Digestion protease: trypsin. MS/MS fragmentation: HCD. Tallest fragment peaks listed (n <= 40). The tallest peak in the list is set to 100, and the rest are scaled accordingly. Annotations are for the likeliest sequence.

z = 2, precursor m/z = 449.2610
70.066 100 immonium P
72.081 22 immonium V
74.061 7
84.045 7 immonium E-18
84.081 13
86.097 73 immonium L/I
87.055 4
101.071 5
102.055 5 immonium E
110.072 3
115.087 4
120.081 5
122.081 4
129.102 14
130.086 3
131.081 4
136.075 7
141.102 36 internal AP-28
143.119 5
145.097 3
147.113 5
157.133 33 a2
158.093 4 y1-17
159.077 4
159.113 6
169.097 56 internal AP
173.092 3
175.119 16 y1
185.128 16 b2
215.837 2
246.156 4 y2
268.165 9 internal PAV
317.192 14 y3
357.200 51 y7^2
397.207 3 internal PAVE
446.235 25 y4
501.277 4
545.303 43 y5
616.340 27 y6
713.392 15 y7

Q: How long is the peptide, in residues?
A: 9 residues in total.

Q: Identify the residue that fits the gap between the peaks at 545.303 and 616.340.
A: The residue mass of alanine (A) is 71.037, which matches the gap of 71.037.

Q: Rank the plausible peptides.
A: LAPAVEAAR
Posterior probability: 0.99

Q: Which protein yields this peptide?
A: 1-deoxy-D-xylulose-5-phosphate synthase (PANT1444_LOCUS1843, A0A7S0HD10, Phaeocystis antarctica), residues 593 to 601.

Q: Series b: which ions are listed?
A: b2.